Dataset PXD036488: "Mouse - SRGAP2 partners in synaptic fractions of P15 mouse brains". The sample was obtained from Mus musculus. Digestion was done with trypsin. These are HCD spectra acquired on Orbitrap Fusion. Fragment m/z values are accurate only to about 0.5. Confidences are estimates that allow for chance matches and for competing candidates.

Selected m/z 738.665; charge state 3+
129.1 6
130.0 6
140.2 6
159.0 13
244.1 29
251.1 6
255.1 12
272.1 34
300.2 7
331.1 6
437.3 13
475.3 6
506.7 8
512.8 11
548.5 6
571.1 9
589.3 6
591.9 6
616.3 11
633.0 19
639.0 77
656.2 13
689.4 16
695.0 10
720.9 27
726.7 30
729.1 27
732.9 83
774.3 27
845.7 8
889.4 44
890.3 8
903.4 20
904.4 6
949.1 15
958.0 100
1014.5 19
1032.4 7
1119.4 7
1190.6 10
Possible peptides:
1) WLHSGRGDDASEEGQNGSSPK - 99%
PTMs: none | Theoretical neutral mass: 2212.9734 Da | Bonds covered: 13 of 20 | Source protein: Alpha-adducin (Add1, Q9QYC0) | Species: Mus musculus | Observed mass: 2212.973 Da
Peak assignments:
| m/z | ion |
|---|---|
| 129.1 | y1-H2O+ |
| 159.0 | immonium W |
| 244.1 | y2+ |
| 272.1 | a2+ |
| 300.2 | b2+ |
| 331.1 | y3+ |
| 437.3 | b3+ |
| 475.3 | y5+ |
| 512.8 | b9++ |
| 548.5 | b10++ |
| 589.3 | y6+ |
| 591.9 | b11++ |
| 639.0 | y19+++ |
| 656.2 | b12++ |
| 720.9 | b13++ |
| 732.9 | parent-H2O+++ |
| 774.3 | y8+ |
| 845.7 | y17++ |
| 889.4 | y18++ |
| 903.4 | y9+ |
| 904.4 | y9+ iso1 |
| 949.1 | y19-H2O++ |
| 958.0 | y19++ |
| 1014.5 | y20++ |
| 1032.4 | y10+ |
| 1119.4 | y11+ |
| 1190.6 | y12+ |